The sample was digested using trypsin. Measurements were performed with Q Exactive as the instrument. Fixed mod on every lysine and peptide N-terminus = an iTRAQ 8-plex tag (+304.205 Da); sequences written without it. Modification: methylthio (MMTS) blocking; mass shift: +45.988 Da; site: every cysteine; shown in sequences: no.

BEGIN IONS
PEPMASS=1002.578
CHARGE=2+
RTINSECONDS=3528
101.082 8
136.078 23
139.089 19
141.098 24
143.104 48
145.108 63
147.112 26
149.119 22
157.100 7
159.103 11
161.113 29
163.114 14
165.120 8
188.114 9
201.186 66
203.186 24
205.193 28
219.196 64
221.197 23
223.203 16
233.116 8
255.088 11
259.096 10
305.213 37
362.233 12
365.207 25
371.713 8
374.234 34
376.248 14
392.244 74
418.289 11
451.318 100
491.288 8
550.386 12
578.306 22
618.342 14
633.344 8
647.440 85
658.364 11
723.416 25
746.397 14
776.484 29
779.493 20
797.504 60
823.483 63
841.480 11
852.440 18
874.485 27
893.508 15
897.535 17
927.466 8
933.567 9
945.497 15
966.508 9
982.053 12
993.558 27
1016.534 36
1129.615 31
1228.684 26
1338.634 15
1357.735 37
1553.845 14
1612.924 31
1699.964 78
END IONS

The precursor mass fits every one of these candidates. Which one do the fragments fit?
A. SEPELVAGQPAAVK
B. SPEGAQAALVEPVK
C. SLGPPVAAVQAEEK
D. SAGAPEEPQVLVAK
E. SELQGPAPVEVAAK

B = SPEGAQAALVEPVK.

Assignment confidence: near certain
Explained peaks: 305.213 cleaved tag, 392.244 b1, 451.318 y1, 550.386 y2, 618.342 b3, 647.440 y3, 746.397 b5, 776.484 y4, 945.497 b7, 1016.534 b8, 1129.615 b9, 1228.684 b10, 1357.735 b11, 1553.845 b13, 1612.924 y13